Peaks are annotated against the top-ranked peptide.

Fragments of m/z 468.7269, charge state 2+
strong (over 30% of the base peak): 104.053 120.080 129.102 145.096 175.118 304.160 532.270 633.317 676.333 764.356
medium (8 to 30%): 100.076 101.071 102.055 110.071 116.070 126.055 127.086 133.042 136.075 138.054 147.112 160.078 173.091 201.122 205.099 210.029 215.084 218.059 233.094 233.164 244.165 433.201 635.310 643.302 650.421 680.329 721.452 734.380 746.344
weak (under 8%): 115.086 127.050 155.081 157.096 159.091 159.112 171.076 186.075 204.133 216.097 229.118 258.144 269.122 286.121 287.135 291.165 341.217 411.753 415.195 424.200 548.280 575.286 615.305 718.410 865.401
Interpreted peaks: y1 = 175.118, y2 = 304.160, y3 = 433.201, y4 = 532.270, y5 = 633.317, y6 = 764.356, y7 = 865.401, b2 = 173.091, y2-NH3 = 287.135, y3-H2O = 415.195, y5-H2O = 615.305, y6-H2O = 746.344, y7-H2O^2 = 424.200, b2-H2O = 155.081, b3-H2O = 286.121, a2 = 145.096, int. TV = 201.122, int. TM-CO = 205.099, int. TM-H2O = 215.084, int. VE = 229.118, int. TM = 233.094, imm. E = 102.055, imm. M = 104.053
Possible sequences: {"ATMTVEER": 0.99}
Modifications: none; Precursor error: +1.1 ppm; Matched intensity: 52%; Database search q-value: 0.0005; From protein: Band 4.1-like protein 1 (LOC116288924, A0A6P8HGD4); Neutral mass: 935.439 Da; Residues whose order the peaks leave open: none

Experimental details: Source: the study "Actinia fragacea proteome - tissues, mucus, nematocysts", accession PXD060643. In terms of species, the sample is from Actinia fragacea. The sample: extract: SDT buffer protein extract, trypsin digest. The proteins underwent trypsin digestion. Source instrument: Q Exactive HF.